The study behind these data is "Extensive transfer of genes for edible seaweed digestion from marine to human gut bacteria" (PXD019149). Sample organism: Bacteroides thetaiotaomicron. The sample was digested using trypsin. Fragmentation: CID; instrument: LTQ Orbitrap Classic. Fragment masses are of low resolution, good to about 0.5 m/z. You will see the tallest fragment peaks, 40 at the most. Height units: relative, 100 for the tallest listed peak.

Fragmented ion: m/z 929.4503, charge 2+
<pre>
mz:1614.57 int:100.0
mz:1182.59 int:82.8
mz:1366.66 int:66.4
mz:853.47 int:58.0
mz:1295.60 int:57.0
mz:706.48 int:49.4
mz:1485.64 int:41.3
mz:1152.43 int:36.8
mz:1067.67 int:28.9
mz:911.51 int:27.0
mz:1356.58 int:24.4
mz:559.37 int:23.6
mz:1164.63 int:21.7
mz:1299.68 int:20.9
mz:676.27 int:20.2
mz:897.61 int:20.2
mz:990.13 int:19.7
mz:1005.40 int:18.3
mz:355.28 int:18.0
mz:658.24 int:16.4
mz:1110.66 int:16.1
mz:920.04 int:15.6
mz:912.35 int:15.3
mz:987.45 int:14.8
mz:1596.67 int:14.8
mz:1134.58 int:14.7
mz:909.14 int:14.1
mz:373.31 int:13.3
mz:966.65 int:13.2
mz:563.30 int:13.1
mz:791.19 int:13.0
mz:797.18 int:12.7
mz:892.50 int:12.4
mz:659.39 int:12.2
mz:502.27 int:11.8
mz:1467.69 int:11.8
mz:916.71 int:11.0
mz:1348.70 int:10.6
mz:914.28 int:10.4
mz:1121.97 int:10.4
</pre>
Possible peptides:
- TYNIALDTLM[Oxidation]FGEEPK (confidence 0.99)
Elemental formula: C83H128N18O28S
Precursor mass error: -0.3 ppm
Share of listed intensity explained: 82%
Bond coverage: 11 of 15
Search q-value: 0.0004
Protein match: Cupin domain-containing protein (GAN91_19485, A0A0N7IAW8)
Position in protein: 58-73
Organism: Bacteroides thetaiotaomicron
Precursor neutral mass: 1856.886 Da
Ion assignments:
355.28,y(3)-H2O+
373.31,y(3)+
502.27,y(4)+
559.37,y(5)+
563.30,b(5)+
658.24,b(6)-H2O+
676.27,b(6)+
706.48,y(6)+
791.19,b(7)+
853.47,y(7)+
892.50,b(8)+
966.65,y(8)+
987.45,b(9)-H2O+
1005.40,b(9)+
1067.67,y(9)+
1134.58,b(10)-H2O+
1152.43,b(10)+
1164.63,y(10)-H2O+
1182.59,y(10)+
1295.60,y(11)+
1299.68,b(11)+
1348.70,y(12)-H2O+
1356.58,b(12)+
1366.66,y(12)+
1467.69,b(13)-H2O+
1485.64,b(13)+
1596.67,b(14)-H2O+
1614.57,b(14)+